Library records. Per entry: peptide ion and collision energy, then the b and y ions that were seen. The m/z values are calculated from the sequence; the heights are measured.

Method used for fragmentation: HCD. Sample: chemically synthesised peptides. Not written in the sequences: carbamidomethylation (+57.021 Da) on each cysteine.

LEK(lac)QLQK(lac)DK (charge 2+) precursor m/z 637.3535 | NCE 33
147.113 ... 54 <y(1)>
243.134 ... 35 <b(2)>
262.140 ... 26 <y(2)>
443.250 ... 34 <b(3)>
462.256 ... 64 <y(3)>
516.290 ... 27 <y(7)^2>
571.309 ... 8 <b(4)>
590.314 ... 42 <y(4)>
703.398 ... 80 <y(5)>
831.457 ... 84 <y(6)>
1031.573 ... 100 <y(7)>
1160.616 ... 23 <y(8)>

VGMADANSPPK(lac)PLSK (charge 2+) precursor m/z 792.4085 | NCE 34
147.113 ... 16 <y(1)>
157.097 ... 6 <b(2)>
234.145 ... 30 <y(2)>
288.138 ... 18 <b(3)>
347.229 ... 8 <y(3)>
444.282 ... 78 <y(4)>
474.202 ... 8 <b(5)>
714.364 ... 6 <y(13)^2>
741.451 ... 16 <y(6)>
838.503 ... 100 <y(7)>
925.535 ... 27 <y(8)>
1039.578 ... 17 <y(9)>
1110.615 ... 12 <y(10)>
1225.642 ... 13 <y(11)>
1296.679 ... 8 <y(12)>

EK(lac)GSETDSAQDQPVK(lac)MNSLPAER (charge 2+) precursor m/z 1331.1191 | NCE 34
175.119 ... 33 <y(1)>
472.251 ... 100 <y(4)>
672.367 ... 20 <y(6)>
786.410 ... 36 <y(7)>
917.451 ... 38 <y(8)>
1117.567 ... 36 <y(9)>
1313.688 ... 79 <y(11)>
1556.774 ... 58 <y(13)>

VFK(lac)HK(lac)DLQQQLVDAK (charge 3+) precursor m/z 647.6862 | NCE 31
147.113 ... 29 <y(1)>
218.150 ... 72 <y(2)>
247.144 ... 13 <b(2)>
273.168 ... 4 <y(5)^2>
333.177 ... 100 <y(3)>
392.721 ... 1 <b(5)^2>
401.227 ... 8 <y(7)^2>
432.245 ... 37 <y(4)>
450.235 ... 39 <b(6)^2>
506.777 ... 20 <b(7)^2>
545.329 ... 39 <y(5)>
570.806 ... 11 <b(8)^2>
584.319 ... 5 <b(4)>
634.835 ... 8 <b(9)^2>
673.388 ... 34 <y(6)>
698.865 ... 5 <b(10)^2>
747.899 ... 1 <y(12)^2>
755.407 ... 4 <b(11)^2>
784.435 ... 56 <b(5)>
801.446 ... 41 <y(7)>
847.957 ... 4 <y(13)^2>
899.462 ... 48 <b(6)>
921.491 ... 9 <y(14)^2>
929.505 ... 8 <y(8)>
1012.546 ... 25 <b(7)>
1042.589 ... 5 <y(9)>
1140.605 ... 16 <b(8)>
1157.616 ... 3 <y(10)>
1357.732 ... 3 <y(11)>
1396.722 ... 1 <b(10)>

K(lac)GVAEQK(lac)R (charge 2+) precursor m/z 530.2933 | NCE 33
175.119 ... 27 <y(1)>
258.145 ... 44 <b(2)>
352.190 ... 1 <y(5)^2>
357.213 ... 59 <b(3)>
375.235 ... 6 <y(2)>
428.250 ... 6 <b(4)>
503.294 ... 20 <y(3)>
557.293 ... 1 <b(5)>
632.336 ... 34 <y(4)>
685.352 ... 2 <b(6)>
703.373 ... 100 <y(5)>
802.442 ... 46 <y(6)>
859.463 ... 81 <y(7)>
885.468 ... 1 <b(7)>

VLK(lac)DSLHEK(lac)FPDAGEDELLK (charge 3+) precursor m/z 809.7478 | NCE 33
147.113 ... 35 <y(1)>
213.160 ... 24 <b(2)>
260.197 ... 24 <y(2)>
373.281 ... 12 <y(3)>
413.276 ... 20 <b(3)>
502.324 ... 19 <y(4)>
528.303 ... 4 <b(4)>
543.769 ... 29 <y(10)^2>
597.822 ... 11 <b(9)^2>
617.304 ... 3 <y(11)^2>
617.350 ... 12 <y(5)>
728.419 ... 2 <b(6)>
746.393 ... 5 <y(6)>
803.415 ... 26 <y(7)>
850.412 ... 13 <y(14)^2>
865.478 ... 7 <b(7)>
874.452 ... 47 <y(8)>
950.470 ... 16 <y(16)^2>
989.479 ... 32 <y(9)>
994.520 ... 17 <b(8)>
1007.984 ... 14 <y(17)^2>
1086.531 ... 100 <y(10)>
1108.042 ... 28 <y(18)^2>
1164.584 ... 7 <y(19)^2>
1194.636 ... 29 <b(9)>
1233.600 ... 25 <y(11)>
1341.705 ... 13 <b(10)>
1433.716 ... 11 <y(12)>
1562.758 ... 7 <y(13)>
1699.817 ... 3 <y(14)>

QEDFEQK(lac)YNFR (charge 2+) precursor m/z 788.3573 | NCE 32
175.119 ... 100 <y(1)>
258.108 ... 34 <b(2)>
322.187 ... 25 <y(2)>
373.135 ... 14 <b(3)>
436.230 ... 41 <y(3)>
464.238 ... 14 <y(6)^2>
520.204 ... 6 <b(4)>
599.294 ... 81 <y(4)>
701.302 ... 2 <b(10)^2>
799.410 ... 68 <y(5)>
927.468 ... 93 <y(6)>
977.421 ... 1 <b(7)>
1056.511 ... 55 <y(7)>
1203.579 ... 18 <y(8)>
1318.606 ... 29 <y(9)>